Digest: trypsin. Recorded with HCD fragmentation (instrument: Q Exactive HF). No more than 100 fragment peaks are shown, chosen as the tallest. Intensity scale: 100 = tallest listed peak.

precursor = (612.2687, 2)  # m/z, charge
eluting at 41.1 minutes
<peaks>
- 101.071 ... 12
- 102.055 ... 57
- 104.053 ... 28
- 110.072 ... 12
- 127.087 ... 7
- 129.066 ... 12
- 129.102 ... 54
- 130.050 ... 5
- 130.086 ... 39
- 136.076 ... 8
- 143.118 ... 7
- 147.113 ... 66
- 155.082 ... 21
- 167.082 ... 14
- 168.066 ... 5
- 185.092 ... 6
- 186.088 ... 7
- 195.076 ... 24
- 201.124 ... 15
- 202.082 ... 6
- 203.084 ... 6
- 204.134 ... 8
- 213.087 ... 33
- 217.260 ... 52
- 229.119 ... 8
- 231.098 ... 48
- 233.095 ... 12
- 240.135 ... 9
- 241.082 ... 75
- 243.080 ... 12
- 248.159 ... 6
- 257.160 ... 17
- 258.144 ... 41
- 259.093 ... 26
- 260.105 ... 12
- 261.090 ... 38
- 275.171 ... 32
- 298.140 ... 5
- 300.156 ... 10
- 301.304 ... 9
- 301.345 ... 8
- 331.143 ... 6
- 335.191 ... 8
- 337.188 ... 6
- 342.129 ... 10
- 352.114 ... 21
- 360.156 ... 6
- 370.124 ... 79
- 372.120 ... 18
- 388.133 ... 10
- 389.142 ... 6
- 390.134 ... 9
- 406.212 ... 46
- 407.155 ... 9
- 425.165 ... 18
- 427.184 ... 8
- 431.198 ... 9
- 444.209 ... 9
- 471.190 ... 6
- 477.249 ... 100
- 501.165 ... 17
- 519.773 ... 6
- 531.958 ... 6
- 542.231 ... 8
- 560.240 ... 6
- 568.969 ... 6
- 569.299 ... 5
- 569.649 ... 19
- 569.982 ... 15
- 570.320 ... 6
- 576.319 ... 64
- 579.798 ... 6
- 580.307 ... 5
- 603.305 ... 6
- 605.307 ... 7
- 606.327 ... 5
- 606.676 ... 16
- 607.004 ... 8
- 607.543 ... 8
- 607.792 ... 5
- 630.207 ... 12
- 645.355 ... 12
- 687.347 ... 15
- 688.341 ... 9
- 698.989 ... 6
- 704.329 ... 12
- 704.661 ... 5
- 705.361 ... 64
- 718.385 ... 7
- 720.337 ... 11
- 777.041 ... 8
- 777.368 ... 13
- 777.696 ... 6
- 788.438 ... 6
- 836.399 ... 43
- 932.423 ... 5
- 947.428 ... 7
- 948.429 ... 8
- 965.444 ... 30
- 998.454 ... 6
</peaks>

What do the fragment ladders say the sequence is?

Since the precursor at m/z 612.2687 has charge 2+, its neutral mass is 1222.523 Da.

The y ladder begins at 19.018 (water plus a proton) and is read from the C-terminus:
y1 147.113: +128.095 = K
y2 275.171: +128.058 = Q
y3 406.212: +131.041 = M
y4 477.249: +71.037 = A
y5 576.319: +99.070 = V
y6 705.361: +129.042 = E
y7 836.399: +131.038 = M
y8 965.444: +129.045 = E
Intact peptide (MH+) less the final y ion: 258.09 = possibly E + E

The b series is read from the N-terminus and starts from a proton (1.007):
b2 259.093: +258.086 = possibly E + E
b3 388.133: +129.040 = E

What the steps support is <gap 258.086>EMEVAMQK; they leave the rest open.

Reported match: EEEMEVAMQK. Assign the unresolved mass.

- EE: calculated 258.085, observed 258.086
Peptide mass: 1222.521 Da (calculated).

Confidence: confident
Ions assigned: y1 at 147.113; y2 at 275.171; y3 at 406.212; y4 at 477.249; y5 at 576.319; y6 at 705.361; y7 at 836.399; y8 at 965.444; b2 at 259.093; b3 at 388.133; y1-H2O at 129.102; y1-NH3 at 130.086; y2-H2O at 257.160; y2-NH3 at 258.144; y6-H2O at 687.347; y8-H2O at 947.428; b2-H2O at 241.082; b3-H2O at 370.124; b4-H2O at 501.165; b5-H2O at 630.207; a1 at 102.055; a2 at 231.098; internal EV-CO at 201.124; internal AM at 203.084; internal EV at 229.119; internal EM-CO at 233.095; internal EM-H2O at 243.080; internal MQ at 260.105; internal EM at 261.090; internal EVA at 300.156; internal AMQ at 331.143; internal EEM-H2O at 372.120; internal EEM at 390.134; internal MEVA at 431.198; imm(Q) at 101.071; imm(M) at 104.053; y8-H2O M+1 at 948.429